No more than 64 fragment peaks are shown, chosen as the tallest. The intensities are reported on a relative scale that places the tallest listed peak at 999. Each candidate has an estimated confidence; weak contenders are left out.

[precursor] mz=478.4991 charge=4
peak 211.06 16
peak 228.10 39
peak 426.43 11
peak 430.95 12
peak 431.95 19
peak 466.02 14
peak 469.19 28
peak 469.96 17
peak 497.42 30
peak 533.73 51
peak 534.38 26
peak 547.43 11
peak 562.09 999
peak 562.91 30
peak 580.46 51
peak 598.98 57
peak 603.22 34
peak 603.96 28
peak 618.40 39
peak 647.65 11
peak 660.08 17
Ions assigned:
618.40	y5+
497.42	y12+++
562.09	y14+++ +PP
228.10	b2+ +VQ
Candidate: VQPPHYVDKNDPFVQK [90%]
Elemental formula: C88H131N23O25; Calculated monoisotopic mass: 1909.9686 Da; Precursor error: -0.7 ppm; Bond coverage: 3 of 15; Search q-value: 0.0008; Protein match: Putative dipeptidase SAV1751 (SAV1751, Q7A2R1); Protein positions: 380-395; Organism: Staphylococcus aureus; Order not fixed by the main ion series: V1-Q2, H5-D11, P12-K16

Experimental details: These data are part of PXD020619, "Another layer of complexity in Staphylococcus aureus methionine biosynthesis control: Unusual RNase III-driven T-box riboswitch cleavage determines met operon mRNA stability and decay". The analysed material came from Staphylococcus aureus subsp. aureus str. Newman. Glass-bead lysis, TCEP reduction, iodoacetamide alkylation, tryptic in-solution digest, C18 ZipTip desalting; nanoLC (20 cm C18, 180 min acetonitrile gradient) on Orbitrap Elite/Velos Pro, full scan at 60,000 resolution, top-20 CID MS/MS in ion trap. Recorded for this sample: strain: Newman; material: cells; medium: chemically defined medium without methionine; treatment: methionine addition after methionine deprivation; dose: 10 mM methionine. Proteolysis was carried out with trypsin. Low-resolution MS/MS; allow 0.5 m/z on fragment masses.